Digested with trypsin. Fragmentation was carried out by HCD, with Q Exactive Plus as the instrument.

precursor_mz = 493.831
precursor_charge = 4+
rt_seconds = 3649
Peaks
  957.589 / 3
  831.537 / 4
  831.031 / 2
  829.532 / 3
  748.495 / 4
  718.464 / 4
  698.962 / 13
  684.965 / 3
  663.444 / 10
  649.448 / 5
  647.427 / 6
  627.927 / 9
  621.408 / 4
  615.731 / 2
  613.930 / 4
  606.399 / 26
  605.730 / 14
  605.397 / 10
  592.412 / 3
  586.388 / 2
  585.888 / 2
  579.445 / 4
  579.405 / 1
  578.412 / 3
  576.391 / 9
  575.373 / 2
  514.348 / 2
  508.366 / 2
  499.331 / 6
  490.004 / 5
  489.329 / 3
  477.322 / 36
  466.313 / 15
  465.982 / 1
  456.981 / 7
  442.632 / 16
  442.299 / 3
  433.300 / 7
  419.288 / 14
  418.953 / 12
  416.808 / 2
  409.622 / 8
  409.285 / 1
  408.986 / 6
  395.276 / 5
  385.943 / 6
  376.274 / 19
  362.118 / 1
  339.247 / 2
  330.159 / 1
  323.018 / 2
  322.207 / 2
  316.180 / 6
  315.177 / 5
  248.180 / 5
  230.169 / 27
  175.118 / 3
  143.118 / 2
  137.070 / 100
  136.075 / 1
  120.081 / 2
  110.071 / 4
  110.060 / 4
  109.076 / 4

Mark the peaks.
[(376.274, "y1"), (477.322, "y2"), (576.391, "y3"), (647.427, "y4"), (718.464, "y5"), (957.589, "y8"), (508.366, "b3^2+"), (339.247, "b3^3+"), (592.412, "b5^2+"), (395.276, "b5^3+"), (627.927, "b6^2+"), (418.953, "b6^3+"), (663.444, "b7^2+"), (442.632, "b7^3+"), (698.962, "b8^2+"), (466.313, "b8^3+"), (748.495, "b9^2+"), (499.331, "b9^3+"), (489.329, "prec-18^4+"), (230.169, "whole tag"), (419.288, "b6^3+ 13C")]

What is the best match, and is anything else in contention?
[+229.1629]-AK[+229.1629]K[+229.1629]PAAAAVTK[+229.1629]
Estimated confidence: almost certain, 99%

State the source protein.
Histone H1.2 (H1-2, P15864), residues 158 to 168.

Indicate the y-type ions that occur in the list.
y1, y2, y3, y4, y5 and y8.

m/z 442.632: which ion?
The peak at m/z 442.632 comes from b7^3+, that is, the first 7 residues (AKKPAAA), charge 3+.

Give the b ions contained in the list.
b3, b5, b6, b7, b8 and b9.